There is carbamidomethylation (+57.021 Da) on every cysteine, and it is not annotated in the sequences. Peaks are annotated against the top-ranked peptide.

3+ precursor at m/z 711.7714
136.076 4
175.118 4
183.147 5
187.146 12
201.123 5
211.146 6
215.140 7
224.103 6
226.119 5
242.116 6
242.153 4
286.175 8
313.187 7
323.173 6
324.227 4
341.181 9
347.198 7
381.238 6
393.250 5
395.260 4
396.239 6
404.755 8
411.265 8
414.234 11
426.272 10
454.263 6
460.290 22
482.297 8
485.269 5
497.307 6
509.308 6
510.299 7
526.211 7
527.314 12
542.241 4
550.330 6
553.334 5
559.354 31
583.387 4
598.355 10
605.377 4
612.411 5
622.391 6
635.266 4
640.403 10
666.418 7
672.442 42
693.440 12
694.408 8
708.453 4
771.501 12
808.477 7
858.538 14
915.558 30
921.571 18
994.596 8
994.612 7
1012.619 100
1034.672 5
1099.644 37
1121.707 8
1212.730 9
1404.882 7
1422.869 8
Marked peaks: 1012.62 -> y10, 672.44 -> y6, 1099.64 -> y11, 559.35 -> y5, 915.56 -> y9, 460.29 -> y4, 921.57 -> b9, 858.54 -> y8, 771.50 -> y7, 527.31 -> b5, 187.15 -> a2, 693.44 -> b7-H2O, 414.23 -> b4, 598.36 -> y12-NH3(2+), 426.27 -> int. LAQL, 640.40 -> b6, 1212.73 -> y12, 341.18 -> int. PGSV, 1422.87 -> y14, 1121.71 -> b11, 286.18 -> b3, 694.41 -> b7-NH3, 347.20 -> y3, 215.14 -> b2, 313.19 -> int. LAQ, 510.30 -> b5-NH3, 1404.88 -> y14-H2O, 994.61 -> y10-H2O, 808.48 -> b8, 509.31 -> b5-H2O, 454.26 -> int. PGSVL, 550.33 -> y11(2+), 622.39 -> b6-H2O, 1034.67 -> b10, 201.12 -> int. LS, 553.33 -> int. PGSVLV, 612.41 -> a6, 175.12 -> y1, 324.23 -> int. PLL
Best hit: TLAQLLAPLLSPGSVLVLTAR (prob. 0.99)
Monoisotopic mass: 2132.2933 Da
Precursor mass error: -0.4 ppm
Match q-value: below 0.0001
Precursor neutral mass: 2132.292 Da

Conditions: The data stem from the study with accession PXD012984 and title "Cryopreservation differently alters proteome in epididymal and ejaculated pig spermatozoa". The sample was obtained from Sus scrofa domesticus. Sample details: material: spermatozoa. Digestion was done with trypsin. Analysis was carried out on TripleTOF 5600.